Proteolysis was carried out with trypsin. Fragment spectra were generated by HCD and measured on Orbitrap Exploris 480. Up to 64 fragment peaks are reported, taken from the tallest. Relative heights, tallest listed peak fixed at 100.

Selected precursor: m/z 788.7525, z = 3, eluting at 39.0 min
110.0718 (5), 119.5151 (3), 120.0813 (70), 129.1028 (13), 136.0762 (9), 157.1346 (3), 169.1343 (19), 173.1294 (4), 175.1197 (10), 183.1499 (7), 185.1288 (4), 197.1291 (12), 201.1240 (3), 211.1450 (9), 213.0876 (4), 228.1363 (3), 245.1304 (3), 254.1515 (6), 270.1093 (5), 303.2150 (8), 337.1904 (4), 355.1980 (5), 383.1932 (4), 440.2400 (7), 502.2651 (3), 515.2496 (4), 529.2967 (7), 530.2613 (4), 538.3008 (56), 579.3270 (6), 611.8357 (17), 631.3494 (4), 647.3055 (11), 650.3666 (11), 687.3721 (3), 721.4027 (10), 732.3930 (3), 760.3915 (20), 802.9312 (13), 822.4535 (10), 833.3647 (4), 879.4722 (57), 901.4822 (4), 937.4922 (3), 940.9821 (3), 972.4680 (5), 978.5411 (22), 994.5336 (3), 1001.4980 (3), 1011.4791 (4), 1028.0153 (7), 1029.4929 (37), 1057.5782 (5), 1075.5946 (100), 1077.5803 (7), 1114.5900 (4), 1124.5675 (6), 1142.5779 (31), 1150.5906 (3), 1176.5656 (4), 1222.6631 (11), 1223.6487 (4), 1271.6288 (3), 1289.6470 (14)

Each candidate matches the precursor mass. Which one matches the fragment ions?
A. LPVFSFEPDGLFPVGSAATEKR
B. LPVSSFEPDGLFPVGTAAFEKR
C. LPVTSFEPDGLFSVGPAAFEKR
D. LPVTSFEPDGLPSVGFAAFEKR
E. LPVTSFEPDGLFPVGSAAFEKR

B, which is LPVSSFEPDGLFPVGTAAFEKR.

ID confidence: near certain
Ions assigned: 175.1197 (y1 +R), 303.2150 (y2 +K), 579.3270 (y4 +FE), 650.3666 (y5 +A), 721.4027 (y6 +A), 822.4535 (y7 +T), 879.4722 (y8 +G), 440.2400 (y8^2), 978.5411 (y9 +V), 1075.5946 (y10 +P), 538.3008 (y10^2), 1222.6631 (y11 +F), 611.8357 (y11^2), 802.9312 (y15^2), 940.9821 (y17^2 +FE), 1028.0153 (y19^2 +SS), 211.1450 (b2 +LP), 631.3494 (b6), 760.3915 (b7 +E), 972.4680 (b9 +PD), 1029.4929 (b10 +G), 1142.5779 (b11 +L), 1289.6470 (b12 +F), 1057.5782 (y10-H2O), 529.2967 (y10-H2O^2), 1011.4791 (b10-H2O), 1124.5675 (b11-H2O), 1271.6288 (b12-H2O), 183.1499 (a2), 732.3930 (a7), 1001.4980 (a10), 1114.5900 (a11), 169.1343 (int(PV-CO)), 197.1291 (int(PV)), 213.0876 (int(PD)), 245.1304 (int(FP)), 254.1515 (int(PVG)), 270.1093 (int(PDG)), 355.1980 (int(PVGT)), 383.1932 (int(PDGL)), 530.2613 (int(PDGLF)), 647.3055 (int(PVSSFE)), 120.0813 (F immonium)